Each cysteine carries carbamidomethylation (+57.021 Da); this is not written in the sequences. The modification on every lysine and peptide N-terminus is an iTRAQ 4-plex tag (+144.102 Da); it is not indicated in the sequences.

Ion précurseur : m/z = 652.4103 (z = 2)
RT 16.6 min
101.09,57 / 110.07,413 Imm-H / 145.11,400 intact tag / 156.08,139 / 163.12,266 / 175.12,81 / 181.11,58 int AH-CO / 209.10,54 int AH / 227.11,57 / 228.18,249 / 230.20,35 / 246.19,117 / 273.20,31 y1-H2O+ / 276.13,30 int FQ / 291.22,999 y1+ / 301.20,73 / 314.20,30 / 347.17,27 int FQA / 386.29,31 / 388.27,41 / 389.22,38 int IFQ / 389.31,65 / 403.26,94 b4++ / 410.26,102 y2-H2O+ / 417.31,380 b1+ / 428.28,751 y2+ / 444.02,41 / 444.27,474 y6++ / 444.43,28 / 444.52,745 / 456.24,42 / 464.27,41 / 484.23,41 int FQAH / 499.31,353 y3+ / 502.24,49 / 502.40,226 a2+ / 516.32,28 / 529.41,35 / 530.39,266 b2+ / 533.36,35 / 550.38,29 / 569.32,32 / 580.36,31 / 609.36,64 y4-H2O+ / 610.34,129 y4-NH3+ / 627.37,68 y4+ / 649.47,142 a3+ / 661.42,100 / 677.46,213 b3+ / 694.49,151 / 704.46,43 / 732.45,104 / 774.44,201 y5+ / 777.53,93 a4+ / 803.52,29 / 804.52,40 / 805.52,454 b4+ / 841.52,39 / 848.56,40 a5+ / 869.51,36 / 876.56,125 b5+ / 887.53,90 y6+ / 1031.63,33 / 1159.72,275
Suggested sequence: KIFQAHK
Conf.: probable, 90%
Could also be: none in contention
Monoisotopic mass: 1302.8138 Da
Mass error: -5.9 ppm
Cleavages seen: 6 of 6
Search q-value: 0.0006
Protein match: Talin-1 (TLN1, Q9Y490)
Precursor neutral mass: 1302.806 Da
Residues whose order the peaks leave open: none

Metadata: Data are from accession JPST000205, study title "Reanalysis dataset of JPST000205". Source organism: Homo sapiens. Experimental condition: strain: HCT116; material: cells; health: colorectal cancer; itraq mix: metastatic clone (116, 117) vs non-metastatic parent clone (114, 115). Enzymatic digestion was performed using trypsin. Acquisition was done on LTQ Orbitrap Velos.